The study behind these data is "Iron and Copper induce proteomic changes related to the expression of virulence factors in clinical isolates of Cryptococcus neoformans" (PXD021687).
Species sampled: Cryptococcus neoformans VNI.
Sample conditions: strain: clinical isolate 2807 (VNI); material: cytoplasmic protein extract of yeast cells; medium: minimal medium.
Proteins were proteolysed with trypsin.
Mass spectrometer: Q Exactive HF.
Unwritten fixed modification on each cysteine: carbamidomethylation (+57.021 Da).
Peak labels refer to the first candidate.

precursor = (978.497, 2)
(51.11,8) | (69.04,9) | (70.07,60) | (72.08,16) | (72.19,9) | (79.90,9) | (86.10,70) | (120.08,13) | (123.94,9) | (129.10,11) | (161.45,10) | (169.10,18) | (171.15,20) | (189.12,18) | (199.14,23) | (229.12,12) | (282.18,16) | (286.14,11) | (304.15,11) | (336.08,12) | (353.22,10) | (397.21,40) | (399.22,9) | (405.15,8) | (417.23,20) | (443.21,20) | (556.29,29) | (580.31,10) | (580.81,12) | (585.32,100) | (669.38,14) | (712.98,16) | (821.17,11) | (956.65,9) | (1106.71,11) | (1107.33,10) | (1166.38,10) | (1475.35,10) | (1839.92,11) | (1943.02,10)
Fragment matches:
189.12	y2
304.15	y3
417.23	y4
585.32	y6
199.14	b2
443.21	b4
556.29	b5
669.38	b6
286.14	y3-H2O
399.22	y4-H2O
171.15	a2
169.10	internal-PA
229.12	internal-VE
282.18	internal-PAI
397.21	internal-PAID
70.07	Imm-P
72.08	Imm-V
86.10	Imm-L/I
Top candidate: VVEDILTKDDENPAIDGI (0.90)
Explained intensity: 69%; Backbone bonds with an ion: 8 of 17; Protein match: Uncharacterized protein (CNAG_04801, J9W087); Protein positions: 500-517; Taxon: Cryptococcus neoformans; Precursor neutral mass: 1954.979 Da; Residues whose order the peaks leave open: E3-D4, T7-N12, P13-A14, G17-I18